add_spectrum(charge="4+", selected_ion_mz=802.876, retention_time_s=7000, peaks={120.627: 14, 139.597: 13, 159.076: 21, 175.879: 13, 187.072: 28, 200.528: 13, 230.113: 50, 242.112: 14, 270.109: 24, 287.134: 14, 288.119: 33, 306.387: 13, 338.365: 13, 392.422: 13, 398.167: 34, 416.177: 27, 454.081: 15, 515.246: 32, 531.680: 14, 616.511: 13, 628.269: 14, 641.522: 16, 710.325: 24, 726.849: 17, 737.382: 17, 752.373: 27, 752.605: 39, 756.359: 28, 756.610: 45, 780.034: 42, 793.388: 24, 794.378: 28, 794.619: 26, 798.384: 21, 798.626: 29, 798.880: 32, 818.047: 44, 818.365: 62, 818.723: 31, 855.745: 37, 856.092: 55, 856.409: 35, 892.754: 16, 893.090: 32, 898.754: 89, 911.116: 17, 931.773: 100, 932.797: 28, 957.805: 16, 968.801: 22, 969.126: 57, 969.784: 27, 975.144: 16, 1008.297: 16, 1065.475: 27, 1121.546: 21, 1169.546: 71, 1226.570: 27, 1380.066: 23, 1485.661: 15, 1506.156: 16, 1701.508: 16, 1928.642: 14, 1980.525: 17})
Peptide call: DATQVEINPLSEIEHDPTHKIM[Oxidation]C[Carbamidomethyl]TDAK[Succinyl]
Match confidence: low, 60%
Other possibilities: DATQVEINPLSEIEHDPTHK[Succinyl]IM[Oxidation]C[Carbamidomethyl]TDAK (very low, 30%)
Taxon: Saccharomyces cerevisiae
Precursor neutral mass: 3207.475 Da
Fragment ions under the best match:
y23³⁺: 931.773
y22³⁺: 898.754
y19²⁺: 1169.546
y25⁴⁺ 13C: 756.610
y20³⁺: 818.047
y19³⁺: 780.034
y21³⁺: 855.745
b4-H2O: 398.167
b3: 288.119
b5: 515.246
precursor-NH3⁴⁺ 13C: 798.880
precursor-NH3⁴⁺: 798.626
y25⁴⁺: 756.359
b2: 187.072
b20³⁺: 752.373
b4: 416.177
y8-NH3: 1065.475
y20²⁺: 1226.570
b3-H2O: 270.109
precursor-H2O⁴⁺: 798.384
a2: 159.076

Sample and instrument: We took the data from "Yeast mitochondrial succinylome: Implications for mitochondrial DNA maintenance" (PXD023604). The sample was obtained from Saccharomyces cerevisiae. The study maps lysine succinylation of proteins in purified mitochondria of Saccharomyces cerevisiae. Mitoplasts from wild type and an LSC1 deletion strain (succinyl-CoA ligase subunit) were analysed in biological triplicates, with anti-succinyllysine enrichment and a protein background aliquot. Experimental condition: material: mitochondria (mitoplasts); genotype: wild type; extract: anti-succinyllysine enrichment. Proteins were cut into peptides with trypsin. Fragment spectra were generated by HCD and measured on LTQ Orbitrap Elite.